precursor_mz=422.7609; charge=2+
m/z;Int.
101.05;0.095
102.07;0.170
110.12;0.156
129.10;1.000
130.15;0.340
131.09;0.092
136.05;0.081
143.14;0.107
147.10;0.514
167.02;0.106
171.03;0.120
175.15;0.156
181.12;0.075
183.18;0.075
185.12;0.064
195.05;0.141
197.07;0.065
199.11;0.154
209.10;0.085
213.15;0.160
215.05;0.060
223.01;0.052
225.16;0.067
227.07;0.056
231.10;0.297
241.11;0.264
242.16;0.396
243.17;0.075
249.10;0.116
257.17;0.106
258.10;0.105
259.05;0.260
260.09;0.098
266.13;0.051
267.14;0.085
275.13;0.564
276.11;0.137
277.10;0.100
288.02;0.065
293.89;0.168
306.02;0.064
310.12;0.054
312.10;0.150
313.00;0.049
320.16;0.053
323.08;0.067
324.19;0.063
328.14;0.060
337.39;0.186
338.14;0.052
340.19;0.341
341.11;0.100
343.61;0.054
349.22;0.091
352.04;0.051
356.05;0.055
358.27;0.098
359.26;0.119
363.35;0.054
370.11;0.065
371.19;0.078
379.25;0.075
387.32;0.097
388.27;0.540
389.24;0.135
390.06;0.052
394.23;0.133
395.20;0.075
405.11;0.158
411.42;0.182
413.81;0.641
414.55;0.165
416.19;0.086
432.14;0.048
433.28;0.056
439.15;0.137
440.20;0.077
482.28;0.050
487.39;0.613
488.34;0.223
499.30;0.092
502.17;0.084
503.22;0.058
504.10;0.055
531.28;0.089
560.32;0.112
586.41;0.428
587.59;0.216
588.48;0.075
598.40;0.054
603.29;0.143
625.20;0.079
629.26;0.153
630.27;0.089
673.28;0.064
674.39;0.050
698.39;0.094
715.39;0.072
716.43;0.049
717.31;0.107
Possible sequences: {"KIVVEEK": 0.98}
PTMs: none
Formula: C38H69N9O12
Error: +0.8 ppm
Share of listed intensity explained: 21%
Cleavages seen: 3 of 6
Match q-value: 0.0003
Order not fixed by the main ion series: K1-I2
Marked peaks:
m/z 101.05: a1
m/z 129.10: y1-H2O
m/z 147.10: y1
m/z 225.16: b2-NH3
m/z 242.16: b2
m/z 405.11: y3
m/z 413.81: prec-H2O^2
m/z 603.29: y5
m/z 698.39: b6

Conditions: Origin (species): Homo sapiens. Conditions of this sample: material: skeletal muscle biopsy; clinical group: healthy (no neuromuscular disorder); extract: whole tissue protein lysate, tryptic digest. Digestion: trypsin. Which instrument and fragmentation? Orbitrap Fusion Lumos and HCD. Low-resolution MS/MS; allow 0.5 m/z on fragment masses.